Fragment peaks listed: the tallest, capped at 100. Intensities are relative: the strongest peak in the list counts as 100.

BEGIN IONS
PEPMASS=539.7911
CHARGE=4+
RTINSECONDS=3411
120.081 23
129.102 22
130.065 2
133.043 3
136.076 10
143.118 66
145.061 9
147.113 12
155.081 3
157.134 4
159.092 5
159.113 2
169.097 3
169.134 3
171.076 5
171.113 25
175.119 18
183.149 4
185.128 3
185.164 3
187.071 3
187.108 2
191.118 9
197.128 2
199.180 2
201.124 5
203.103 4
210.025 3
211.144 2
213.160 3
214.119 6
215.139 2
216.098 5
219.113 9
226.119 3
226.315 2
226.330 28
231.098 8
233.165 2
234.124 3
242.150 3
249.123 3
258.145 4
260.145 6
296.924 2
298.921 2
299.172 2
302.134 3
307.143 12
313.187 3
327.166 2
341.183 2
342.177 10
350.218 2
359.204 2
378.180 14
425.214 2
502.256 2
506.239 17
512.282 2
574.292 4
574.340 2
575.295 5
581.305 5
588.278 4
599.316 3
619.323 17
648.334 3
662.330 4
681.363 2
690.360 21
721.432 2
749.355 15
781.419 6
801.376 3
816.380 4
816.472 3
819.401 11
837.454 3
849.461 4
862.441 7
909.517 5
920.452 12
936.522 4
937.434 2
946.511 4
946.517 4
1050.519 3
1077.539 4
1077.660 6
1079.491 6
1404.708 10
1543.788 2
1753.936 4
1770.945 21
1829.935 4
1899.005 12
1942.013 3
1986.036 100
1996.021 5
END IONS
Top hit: AVSGAPLRPGTVLGTMEMGRR (99%)
PTMs: none | Molecular formula: C90H158N30O27S2 | Share of listed intensity explained: 38% | Bond coverage: 10 of 20 | From protein: Aflatoxin B1 aldehyde reductase member 2 (Akr7a2, Q8CG45)
Fragment annotation: y1 = 175.119, y4^2 = 260.145, y8 = 937.434, y9 = 1050.519, y10^2 = 575.295, y13 = 1404.708, y15^2 = 837.454, y16 = 1770.945, y18 = 1899.005, y19 = 1986.036, b2 = 171.113, b3 = 258.145, y4-NH3 = 502.256, y14-NH3 = 1543.788, a2 = 143.118, int. SGA = 216.098, int. GAP = 226.119
Probable co-eluting peptide: VNQIGSVTEAIQAC[+57.0215]K/3 at m/z 539.95, with y1 = 147.113, b2 = 214.119, y2 = 307.143, b3 = 342.177, y3 = 378.180, y4 = 506.239, b5 = 512.282, b6 = 599.316, y5 = 619.323, y6 = 690.360, y7 = 819.401, y8 = 920.452

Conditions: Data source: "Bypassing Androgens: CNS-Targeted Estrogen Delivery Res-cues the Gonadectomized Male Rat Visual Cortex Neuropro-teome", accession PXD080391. The sample under study is from Rattus norvegicus. Sample details: strain: Brown Norway; material: visual cortex. Proteins were subjected to digestion with trypsin. What were the spectra measured on? Orbitrap Exploris 480.